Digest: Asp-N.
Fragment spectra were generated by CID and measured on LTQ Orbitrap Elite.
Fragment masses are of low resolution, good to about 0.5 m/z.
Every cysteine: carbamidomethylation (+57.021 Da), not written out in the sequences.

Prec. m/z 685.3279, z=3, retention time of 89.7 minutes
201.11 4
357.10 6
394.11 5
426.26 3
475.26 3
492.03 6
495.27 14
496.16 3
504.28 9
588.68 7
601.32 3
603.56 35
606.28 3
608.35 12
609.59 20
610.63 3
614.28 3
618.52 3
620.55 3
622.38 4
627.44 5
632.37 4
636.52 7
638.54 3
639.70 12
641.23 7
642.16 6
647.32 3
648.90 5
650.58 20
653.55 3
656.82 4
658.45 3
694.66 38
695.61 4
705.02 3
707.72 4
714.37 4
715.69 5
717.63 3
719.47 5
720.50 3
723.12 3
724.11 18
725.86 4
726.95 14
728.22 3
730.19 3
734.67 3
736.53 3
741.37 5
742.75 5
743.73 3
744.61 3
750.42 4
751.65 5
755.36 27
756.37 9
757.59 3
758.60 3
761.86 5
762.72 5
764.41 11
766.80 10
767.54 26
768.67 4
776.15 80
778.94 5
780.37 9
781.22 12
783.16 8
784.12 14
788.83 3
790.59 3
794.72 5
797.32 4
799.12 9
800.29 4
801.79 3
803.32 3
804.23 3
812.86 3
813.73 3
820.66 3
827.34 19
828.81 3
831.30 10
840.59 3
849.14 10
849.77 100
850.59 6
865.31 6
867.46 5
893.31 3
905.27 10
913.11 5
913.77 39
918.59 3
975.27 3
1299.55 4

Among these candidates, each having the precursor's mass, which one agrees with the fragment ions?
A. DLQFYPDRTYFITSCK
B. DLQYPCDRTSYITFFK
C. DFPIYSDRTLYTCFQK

Answer: A
How many b and y ions match? 18 for A, 9 for B and 4 for C.

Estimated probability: 99%
Labelled peaks: y4 (495.27), y4 13C (496.16), b4 (504.28), y5 (608.35), y14+++ (609.59), b10++ (650.58), y11++ (694.66), b11++ (724.11), y6 (755.36), y6 13C (756.37), b6 (764.41), y12-H2O++ (766.80), y12++ (776.15), b12++ (780.37), b13++ (831.30), y13++ (849.77), y14++ (913.77), b10 (1299.55)